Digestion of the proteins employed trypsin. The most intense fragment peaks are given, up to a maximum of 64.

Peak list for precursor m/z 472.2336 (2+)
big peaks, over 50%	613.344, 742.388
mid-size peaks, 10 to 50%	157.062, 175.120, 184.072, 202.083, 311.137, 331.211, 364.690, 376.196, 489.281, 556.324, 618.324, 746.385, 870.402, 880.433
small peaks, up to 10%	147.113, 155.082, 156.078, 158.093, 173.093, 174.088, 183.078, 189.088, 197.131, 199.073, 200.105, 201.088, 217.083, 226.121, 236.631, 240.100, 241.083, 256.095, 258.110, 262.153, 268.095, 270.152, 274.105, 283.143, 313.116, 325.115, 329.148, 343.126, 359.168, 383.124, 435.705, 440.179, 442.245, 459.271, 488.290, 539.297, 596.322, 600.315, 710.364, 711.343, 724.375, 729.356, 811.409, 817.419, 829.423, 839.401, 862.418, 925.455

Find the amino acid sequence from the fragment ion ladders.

The 2+ precursor ion, m/z 472.2336, has neutral mass 942.453 Da.

The y ions, taken from the C-terminus, build up from water plus a proton (19.018):
y1 175.120: +156.102 = R
y? 331.211: +156.091 = possibly R, or G + V (order not shown)
y? 459.271: +128.060 = Q
y? 556.324: +97.053 = P
y? 613.344: +57.020 = G
y? 742.388: +129.044 = E
y? 829.423: +87.035 = S
Going from the last y ion to the whole peptide (MH+): 114.04 = G with the terminal +57.02

What the steps support is [+57.0215]-GSEGPQ[156.091]R; they leave the rest open.

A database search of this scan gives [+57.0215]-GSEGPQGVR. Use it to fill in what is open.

GV accounts for the 156.091 gap (calc. 156.090).
Whole peptide: calculated 942.452 Da, measured 942.453.

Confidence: good
Fragment ions: 155.082 -> GP internal; 158.093 -> y1-NH3; 174.088 -> a2; 175.120 -> y1; 184.072 -> b2-H2O; 189.088 -> SE-CO internal; 199.073 -> SE-H2O internal; 202.083 -> b2; 217.083 -> SE internal; 226.121 -> PQ internal; 256.095 -> SEG-H2O internal; 270.152 -> y5-NH3++; 274.105 -> SEG internal; 283.143 -> GPQ internal; 313.116 -> b3-H2O; 331.211 -> y3; 442.245 -> y4-NH3; 459.271 -> y4; 539.297 -> y5-NH3; 556.324 -> y5; 596.322 -> y6-NH3; 613.344 -> y6; 724.375 -> y7-H2O; 742.388 -> y7; 811.409 -> y8-H2O; 829.423 -> y8